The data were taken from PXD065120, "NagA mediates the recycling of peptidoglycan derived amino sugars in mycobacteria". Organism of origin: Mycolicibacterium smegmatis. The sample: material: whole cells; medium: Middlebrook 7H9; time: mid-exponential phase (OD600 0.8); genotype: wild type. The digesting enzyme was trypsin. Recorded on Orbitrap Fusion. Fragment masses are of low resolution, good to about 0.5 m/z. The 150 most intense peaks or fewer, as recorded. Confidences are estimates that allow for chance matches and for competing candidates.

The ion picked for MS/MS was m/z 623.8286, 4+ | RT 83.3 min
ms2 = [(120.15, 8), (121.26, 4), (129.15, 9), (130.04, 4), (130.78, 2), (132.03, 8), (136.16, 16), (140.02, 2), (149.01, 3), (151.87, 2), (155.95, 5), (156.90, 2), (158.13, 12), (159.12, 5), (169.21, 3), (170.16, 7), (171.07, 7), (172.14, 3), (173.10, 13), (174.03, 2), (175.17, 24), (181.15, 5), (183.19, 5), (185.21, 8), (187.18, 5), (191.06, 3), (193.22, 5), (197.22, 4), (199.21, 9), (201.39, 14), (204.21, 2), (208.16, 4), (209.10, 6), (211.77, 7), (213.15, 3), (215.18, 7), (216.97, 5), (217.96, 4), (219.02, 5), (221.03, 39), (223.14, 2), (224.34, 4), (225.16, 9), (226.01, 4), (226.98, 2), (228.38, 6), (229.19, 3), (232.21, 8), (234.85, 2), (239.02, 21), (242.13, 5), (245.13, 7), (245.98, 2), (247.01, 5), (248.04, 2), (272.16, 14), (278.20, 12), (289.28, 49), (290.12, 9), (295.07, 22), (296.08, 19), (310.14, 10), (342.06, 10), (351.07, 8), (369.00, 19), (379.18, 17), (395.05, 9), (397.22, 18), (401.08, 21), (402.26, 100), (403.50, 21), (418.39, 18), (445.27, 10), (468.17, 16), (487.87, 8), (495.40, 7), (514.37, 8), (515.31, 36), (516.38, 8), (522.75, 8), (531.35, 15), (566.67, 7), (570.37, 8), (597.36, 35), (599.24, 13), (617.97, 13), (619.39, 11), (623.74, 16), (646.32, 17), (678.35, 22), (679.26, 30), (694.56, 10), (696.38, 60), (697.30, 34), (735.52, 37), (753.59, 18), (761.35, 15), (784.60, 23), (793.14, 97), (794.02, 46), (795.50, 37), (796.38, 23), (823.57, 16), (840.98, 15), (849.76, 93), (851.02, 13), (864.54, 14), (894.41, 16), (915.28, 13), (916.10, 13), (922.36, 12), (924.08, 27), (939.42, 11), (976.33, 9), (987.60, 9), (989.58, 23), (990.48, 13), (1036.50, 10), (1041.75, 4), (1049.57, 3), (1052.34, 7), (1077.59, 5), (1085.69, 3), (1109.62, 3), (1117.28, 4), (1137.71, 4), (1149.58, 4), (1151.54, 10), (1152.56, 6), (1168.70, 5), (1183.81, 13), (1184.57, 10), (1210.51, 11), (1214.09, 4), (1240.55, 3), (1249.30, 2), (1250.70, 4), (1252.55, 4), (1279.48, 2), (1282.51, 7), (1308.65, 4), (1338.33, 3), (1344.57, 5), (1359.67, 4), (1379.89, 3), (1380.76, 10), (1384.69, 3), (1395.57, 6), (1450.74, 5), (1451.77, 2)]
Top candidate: ASHTAEVVLDNVRLPEDMILGGR 99%
Mods: none
Elemental formula: C106H178N32O35S
Precursor error: -0.0 ppm
Protein's organism: Mycolicibacterium smegmatis
Neutral mass: 2491.285 Da
Annotation:
| m/z | ion |
|---|---|
| 158.13 | y_1-NH3 |
| 175.17 | y_1 |
| 199.21 | b_4(2+) |
| 215.18 | y_2-NH3 |
| 232.21 | y_2 |
| 272.16 | y_3-NH3 |
| 278.20 | b_3-H2O |
| 289.28 | y_3 |
| 379.18 | b_4-H2O |
| 397.22 | b_4 |
| 402.26 | y_4 |
| 468.17 | b_5 |
| 515.31 | y_5 |
| 516.38 | y_5 iso1 |
| 597.36 | b_6 |
| 646.32 | y_6 |
| 678.35 | b_7-H2O or y_12(2+) |
| 696.38 | b_7 |
| 697.30 | b_7 iso1 |
| 735.52 | y_13(2+) |
| 753.59 | b_14(2+) |
| 761.35 | y_7 |
| 793.14 | y_14(2+) |
| 795.50 | b_8 |
| 796.38 | b_8 iso1 |
| 849.76 | y_15(2+) |
| 924.08 | b_17(2+) |
| 987.60 | y_9 |
| 989.58 | b_18(2+) |
| 1137.71 | b_11 |